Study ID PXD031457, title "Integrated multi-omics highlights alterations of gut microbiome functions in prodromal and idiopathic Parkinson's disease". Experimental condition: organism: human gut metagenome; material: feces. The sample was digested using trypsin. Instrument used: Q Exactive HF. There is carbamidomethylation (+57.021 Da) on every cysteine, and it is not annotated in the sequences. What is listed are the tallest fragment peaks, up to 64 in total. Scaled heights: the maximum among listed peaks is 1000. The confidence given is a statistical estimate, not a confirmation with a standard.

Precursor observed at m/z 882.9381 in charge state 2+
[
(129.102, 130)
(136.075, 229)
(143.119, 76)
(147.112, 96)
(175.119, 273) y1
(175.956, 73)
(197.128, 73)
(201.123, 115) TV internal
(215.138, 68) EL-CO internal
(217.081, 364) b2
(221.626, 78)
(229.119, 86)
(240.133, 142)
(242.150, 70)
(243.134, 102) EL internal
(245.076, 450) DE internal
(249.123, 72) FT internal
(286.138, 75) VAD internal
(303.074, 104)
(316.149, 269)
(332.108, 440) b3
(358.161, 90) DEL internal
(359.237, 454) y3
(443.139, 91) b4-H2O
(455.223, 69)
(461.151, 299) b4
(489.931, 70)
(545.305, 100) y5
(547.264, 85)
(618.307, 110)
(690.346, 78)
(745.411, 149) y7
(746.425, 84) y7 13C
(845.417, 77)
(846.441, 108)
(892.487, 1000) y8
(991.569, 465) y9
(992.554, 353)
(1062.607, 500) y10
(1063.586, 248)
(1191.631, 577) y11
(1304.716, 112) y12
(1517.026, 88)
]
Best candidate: TDDELEAVFTVADALR [confident, 99%]
Modifications: none; Calculated monoisotopic mass: 1763.8578 Da; Precursor error: +2.2 ppm; Cleavages seen: 11 of 15; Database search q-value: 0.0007; Measured neutral mass: 1763.862 Da; Residues whose order the peaks leave open: T1-D2, T10-V11, A12-D13, A14-L15